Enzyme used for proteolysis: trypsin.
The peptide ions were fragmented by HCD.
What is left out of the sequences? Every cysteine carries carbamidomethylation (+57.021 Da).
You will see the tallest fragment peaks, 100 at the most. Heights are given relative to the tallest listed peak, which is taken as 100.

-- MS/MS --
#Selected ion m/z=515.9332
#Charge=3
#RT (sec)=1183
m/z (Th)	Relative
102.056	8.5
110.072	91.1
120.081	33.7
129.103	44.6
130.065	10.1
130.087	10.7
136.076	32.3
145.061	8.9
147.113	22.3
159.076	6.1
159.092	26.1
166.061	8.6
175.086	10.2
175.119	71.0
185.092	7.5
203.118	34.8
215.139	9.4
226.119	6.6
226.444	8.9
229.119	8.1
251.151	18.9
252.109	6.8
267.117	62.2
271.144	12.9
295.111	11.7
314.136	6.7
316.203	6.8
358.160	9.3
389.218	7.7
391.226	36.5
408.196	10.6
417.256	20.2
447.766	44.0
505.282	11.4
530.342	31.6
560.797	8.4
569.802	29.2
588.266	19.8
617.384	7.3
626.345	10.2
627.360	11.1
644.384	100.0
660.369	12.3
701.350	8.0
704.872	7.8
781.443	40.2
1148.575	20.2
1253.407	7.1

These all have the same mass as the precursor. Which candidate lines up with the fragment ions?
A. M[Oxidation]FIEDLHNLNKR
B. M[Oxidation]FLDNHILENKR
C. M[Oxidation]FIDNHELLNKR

Candidate A.

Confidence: firm
Matched peaks: immonium E = 102.06 | immonium H = 110.07 | immonium F = 120.08 | y1 = 175.12 | int. DL = 229.12 | int. LH = 251.15 | int. HN = 252.11 | a2 = 267.12 | b2 = 295.11 | int. IED = 358.16 | y6^2 = 391.23 | b3 = 408.20 | y3 = 417.26 | y7^2 = 447.77 | y8^2 = 505.28 | y4 = 530.34 | y9-H2O^2 = 560.80 | y9^2 = 569.80 | b5-CH4SO = 588.27 | y10^2 = 626.35 | y5-NH3 = 627.36 | y5 = 644.38 | b6-CH4SO = 701.35 | y6 = 781.44